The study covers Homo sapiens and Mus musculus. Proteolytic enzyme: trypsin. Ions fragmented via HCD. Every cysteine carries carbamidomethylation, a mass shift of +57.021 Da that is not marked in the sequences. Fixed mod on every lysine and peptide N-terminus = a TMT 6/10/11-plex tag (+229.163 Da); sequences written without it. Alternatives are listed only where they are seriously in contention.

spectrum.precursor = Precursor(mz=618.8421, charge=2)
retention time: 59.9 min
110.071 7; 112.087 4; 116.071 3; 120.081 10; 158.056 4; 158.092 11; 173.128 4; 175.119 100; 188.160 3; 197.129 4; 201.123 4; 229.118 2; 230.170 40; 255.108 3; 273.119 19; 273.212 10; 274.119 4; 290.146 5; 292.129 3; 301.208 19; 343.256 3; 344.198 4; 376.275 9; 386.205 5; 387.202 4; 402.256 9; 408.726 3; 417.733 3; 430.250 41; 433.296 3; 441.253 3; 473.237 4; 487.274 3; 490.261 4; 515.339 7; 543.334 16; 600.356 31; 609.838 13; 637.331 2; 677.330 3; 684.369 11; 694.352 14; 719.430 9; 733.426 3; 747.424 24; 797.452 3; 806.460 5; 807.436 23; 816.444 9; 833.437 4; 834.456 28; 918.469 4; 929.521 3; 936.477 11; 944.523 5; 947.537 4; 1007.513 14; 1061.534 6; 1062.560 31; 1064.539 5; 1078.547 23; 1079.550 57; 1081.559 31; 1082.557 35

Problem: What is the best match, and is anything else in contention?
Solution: AEIGFSLDR
Confidence: 0.99
Not ruled out: -

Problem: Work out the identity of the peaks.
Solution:
  175.119 y1
  290.146 y2
  490.261 y4
  637.331 y5
  694.352 y6
  807.436 y7
  936.477 y8
  301.208 b1
  430.250 b2
  543.334 b3
  600.356 b4
  747.424 b5
  834.456 b6
  947.537 b7
  1062.560 b8
  158.092 y1-NH3
  273.119 y2-NH3
  386.205 y3-NH3
  473.237 y4-NH3
  677.330 y6-NH3
  918.469 y8-H2O
  816.444 b6-H2O
  929.521 b7-H2O
  273.212 a1
  402.256 a2
  515.339 a3
  719.430 a5
  806.460 a6
  609.838 parent-H2O^2
  173.128 internal SL-CO
  201.123 internal SL
  229.118 internal LD
  274.119 internal GFS-H2O
  292.129 internal GFS
  112.087 immonium R-NH3
  120.081 immonium F
  230.170 tag ion

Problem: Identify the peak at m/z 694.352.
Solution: m/z 694.352 is y6: the last 6 residues (GFSLDR), charge 1+.

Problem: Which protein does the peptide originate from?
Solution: Protein GPR107 (Gpr107, Q8BUV8, Mus musculus), residues 81 to 89.

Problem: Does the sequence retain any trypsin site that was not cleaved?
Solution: Count: 0.

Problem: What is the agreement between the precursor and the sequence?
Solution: Using the theoretical m/z of 618.8429, one obtains an error of -1.3 ppm.